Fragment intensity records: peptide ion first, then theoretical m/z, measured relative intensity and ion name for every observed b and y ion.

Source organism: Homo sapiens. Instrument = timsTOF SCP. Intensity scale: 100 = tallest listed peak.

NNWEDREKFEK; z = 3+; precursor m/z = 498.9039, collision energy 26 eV
229.093 : 51 = b2
418.735 : 38 = y6^2
423.224 : 58 = y3
476.248 : 62 = y7^2
540.770 : 100 = y8^2
551.319 : 28 = y4
633.809 : 73 = y9^2
690.831 : 74 = y10^2

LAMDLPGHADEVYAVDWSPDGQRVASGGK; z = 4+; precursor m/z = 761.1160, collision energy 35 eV
430.241 : 100 = y9^2
431.196 : 38 = b4
536.281 : 59 = y11^2
579.797 : 59 = y12^2
625.298 : 36 = b12^2
672.836 : 40 = y13^2
706.829 : 30 = b13^2
730.350 : 33 = y14^2
742.348 : 31 = b14^2
779.884 : 46 = y15^2
815.403 : 50 = y16^2
896.934 : 32 = y17^2
1021.477 : 21 = b10
1071.554 : 39 = y11
1150.520 : 16 = b11
1158.586 : 26 = y12
1249.588 : 27 = b12

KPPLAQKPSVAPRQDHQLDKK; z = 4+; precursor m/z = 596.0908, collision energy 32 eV
442.235 : 64 = y7^2
584.315 : 100 = y9^2
631.377 : 46 = y5
632.841 : 75 = y10^2
635.388 : 53 = b6
763.482 : 64 = b7
809.937 : 80 = y14^2
938.013 : 39 = y16^2
973.532 : 25 = y17^2

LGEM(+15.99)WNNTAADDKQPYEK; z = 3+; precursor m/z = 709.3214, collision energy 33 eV
276.155 : 69 = y2
300.155 : 48 = b3
396.716 : 18 = y6^2
439.219 : 57 = y3
447.191 : 76 = b4
454.230 : 71 = y7^2
511.743 : 61 = y8^2
536.271 : 100 = y4
547.262 : 61 = y9^2
582.780 : 59 = y10^2
633.270 : 42 = b5
633.304 : 55 = y11^2
664.330 : 59 = y5
690.326 : 79 = y12^2
747.313 : 29 = b6
747.347 : 73 = y13^2
792.425 : 18 = y6
795.846 : 80 = b14^2
840.387 : 55 = y14^2
861.356 : 42 = b7
907.452 : 43 = y7
913.904 : 6 = y15^2
962.404 : 33 = b8
978.426 : 18 = y16^2
1006.936 : 94 = y17^2
1022.479 : 11 = y8
1033.441 : 27 = b9
1093.516 : 17 = y9
1164.553 : 18 = y10
1219.505 : 49 = b11
1493.687 : 26 = y13